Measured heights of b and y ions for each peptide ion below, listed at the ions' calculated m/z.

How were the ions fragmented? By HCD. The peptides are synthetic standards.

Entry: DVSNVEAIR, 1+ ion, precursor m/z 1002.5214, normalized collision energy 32
175.12 58 y1
215.10 17 b2
288.20 7 y2
302.13 6 b3
359.24 43 y3
416.18 24 b4
488.28 8 y4
515.25 27 b5
587.35 7 y5
644.29 11 b6
701.39 6 y6
715.33 14 b7
788.43 5 y7
828.41 3 b8
887.49 100 y8

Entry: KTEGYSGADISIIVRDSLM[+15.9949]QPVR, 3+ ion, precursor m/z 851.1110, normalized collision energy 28
175.12 23 y1
230.15 27 b2
359.19 20 b3
371.24 5 y3
416.21 8 b4
499.30 3 y4
579.28 15 b5
646.33 4 y5
665.37 4 y11^2
666.31 10 b6
721.91 4 y12^2
765.43 10 y13^2
795.93 4 b15^2
821.97 70 y14^2
846.45 27 y7
853.44 15 b16^2
879.48 20 y15^2
909.39 17 b9
915.00 12 y16^2
943.51 58 y17^2
987.03 96 y18^2
1068.56 33 y19^2
1097.07 97 y20^2
1161.59 100 y21^2
1212.12 84 y22^2
1222.59 4 b12

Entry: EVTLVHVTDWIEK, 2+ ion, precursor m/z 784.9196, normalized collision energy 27
147.11 17 y1
229.12 15 b2
276.16 28 y2
330.17 27 b3
389.24 7 y3
443.25 32 b4
514.26 25 y8^2
542.32 15 b5
563.80 12 y9^2
575.32 30 y4
590.80 2 b10^2
620.34 12 y10^2
647.35 1 b11^2
670.86 44 y11^2
679.38 19 b6
690.35 5 y5
720.40 7 y12^2
778.45 17 b7
791.39 33 y6
879.49 4 b8
890.46 35 y7
994.52 22 b9
1027.52 100 y8
1126.59 34 y9
1180.60 14 b10
1239.67 7 y10
1293.68 11 b11
1340.72 10 y11
1422.73 10 b12

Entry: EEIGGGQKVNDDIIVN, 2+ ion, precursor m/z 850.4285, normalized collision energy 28
133.06 25 y1
232.13 56 y2
259.09 18 b2
345.21 9 y3
372.18 7 b3
429.20 2 b4
458.30 1 y4
486.22 1 b5
506.76 1 b10^2
543.24 1 b6
564.27 2 b11^2
621.78 100 b12^2
664.84 11 y13^2
671.30 7 b7
678.33 58 b13^2
721.39 2 y14^2
734.87 10 b14^2
784.40 2 b15^2
799.39 4 b8
898.46 9 b9
1012.51 3 b10
1029.56 1 y9
1127.53 3 b11
1242.56 25 b12
1271.66 1 y12
1328.68 3 y13
1355.64 34 b13
1441.76 1 y14
1468.73 21 b14
1567.80 1 b15

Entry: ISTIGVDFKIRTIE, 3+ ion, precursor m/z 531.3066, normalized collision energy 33
148.06 9 y1
201.12 41 b2
261.14 3 y2
302.17 5 b3
362.19 1 y3
380.24 9 y6^2
415.26 1 b4
453.77 34 y7^2
472.28 1 b5
511.29 18 y8^2
518.29 25 y4
560.82 13 y9^2
589.33 100 y10^2
631.38 36 y5
645.87 54 y11^2
666.39 6 b12^2
696.40 55 y12^2
739.91 92 y13^2
759.47 21 y6
906.54 22 y7
961.54 2 b9
1021.57 39 y8
1120.64 7 y9
1177.66 35 y10
1290.74 4 y11